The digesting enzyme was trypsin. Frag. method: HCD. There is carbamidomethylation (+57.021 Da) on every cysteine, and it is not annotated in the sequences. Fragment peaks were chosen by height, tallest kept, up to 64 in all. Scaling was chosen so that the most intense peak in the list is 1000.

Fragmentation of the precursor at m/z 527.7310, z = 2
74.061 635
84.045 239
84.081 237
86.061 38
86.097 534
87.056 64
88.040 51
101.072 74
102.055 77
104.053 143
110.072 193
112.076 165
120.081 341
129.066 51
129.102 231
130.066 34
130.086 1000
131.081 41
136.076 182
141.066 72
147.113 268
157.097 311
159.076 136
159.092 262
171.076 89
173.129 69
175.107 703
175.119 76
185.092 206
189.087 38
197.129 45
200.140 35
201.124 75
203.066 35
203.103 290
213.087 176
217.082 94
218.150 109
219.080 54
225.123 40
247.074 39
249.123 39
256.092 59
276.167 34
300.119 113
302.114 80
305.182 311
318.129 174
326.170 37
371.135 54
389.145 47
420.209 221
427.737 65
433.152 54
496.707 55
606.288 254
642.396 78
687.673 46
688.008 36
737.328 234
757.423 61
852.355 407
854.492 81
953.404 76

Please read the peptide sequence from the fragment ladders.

The precursor has m/z 527.7310 and charge 2+, which gives a neutral mass of 1053.447 Da.

The y-ion series, read from the C-terminus, with a start of 19.018 (water plus a proton):
y1 147.113: +128.095 = K
y2 218.150: +71.037 = A
y3 305.182: +87.032 = S
y4 420.209: +115.027 = D
y5 606.288: +186.079 = W
y6 737.328: +131.040 = M
y7 852.355: +115.027 = D
y8 953.404: +101.049 = T
Gap between the last y ion and the whole peptide (MH+): 101.05 = T

The b-ion series, read from the N-terminus, with a start of 1.007 (one proton):
b2 203.103: +202.096 = maybe A + M, or T + T; order not shown
b3 318.129: +115.026 = D

The match is the peptide TTDMWDSAK. Its calculated mass is 1053.444 Da.

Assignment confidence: 0.99
Matched peaks:
a1 74.06
K-17 immonium 84.08
D immonium 88.04
M immonium 104.05
y1-18 129.10
y1-17 130.09
int(SA-28) 131.08
int(SA-18) 141.07
y1 147.11
int(SA) 159.08
W immonium 159.09
a2 175.11
b2-18 185.09
int(TD-28) 189.09
y2-18 200.14
y2-17 201.12
int(DS) 203.07
b2 203.10
int(TD) 217.08
y2 218.15
int(DM-28) 219.08
int(DM) 247.07
b3-18 300.12
int(WD) 302.11
y3 305.18
b3 318.13
int(WDS-18) 371.14
int(WDS) 389.15
y4 420.21
int(DMW) 433.15
y5 606.29
y6 737.33
y7 852.36
y8 953.40